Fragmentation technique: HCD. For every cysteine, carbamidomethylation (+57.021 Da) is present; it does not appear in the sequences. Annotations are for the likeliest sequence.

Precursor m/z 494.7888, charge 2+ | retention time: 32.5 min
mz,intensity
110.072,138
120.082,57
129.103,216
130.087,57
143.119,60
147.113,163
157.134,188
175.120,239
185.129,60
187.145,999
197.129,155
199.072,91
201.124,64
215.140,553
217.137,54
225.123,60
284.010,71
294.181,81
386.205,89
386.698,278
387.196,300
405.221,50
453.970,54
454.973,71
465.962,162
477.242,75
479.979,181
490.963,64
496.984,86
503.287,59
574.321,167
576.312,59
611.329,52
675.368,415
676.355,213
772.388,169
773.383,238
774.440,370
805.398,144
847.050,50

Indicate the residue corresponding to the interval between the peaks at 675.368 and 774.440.
The separation is 99.072, consistent with valine (V) at residue mass 99.068.

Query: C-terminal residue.
That is lysine (K).

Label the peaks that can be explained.
y1 +K (147.113); y4 +VQE (503.287); y5 +A (574.321); y6 +T (675.368); y7 +V (774.440); b2 +TL (215.140); y1-H2O (129.103); y1-NH3 (130.087); y3-H2O (386.205); b2-H2O (197.129); a2 (187.145); internal VT (201.124)

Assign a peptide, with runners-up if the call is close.
  TLVTAVQEK, 0.99

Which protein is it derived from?
RWD domain-containing protein 1 (RWDD1, Q9H446), residues 102 to 110.

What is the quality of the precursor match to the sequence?
The theoretical m/z is 494.7873, which gives an error of +3.0 ppm.

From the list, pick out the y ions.
y1, y4, y5, y6 and y7.

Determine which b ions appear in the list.
b2.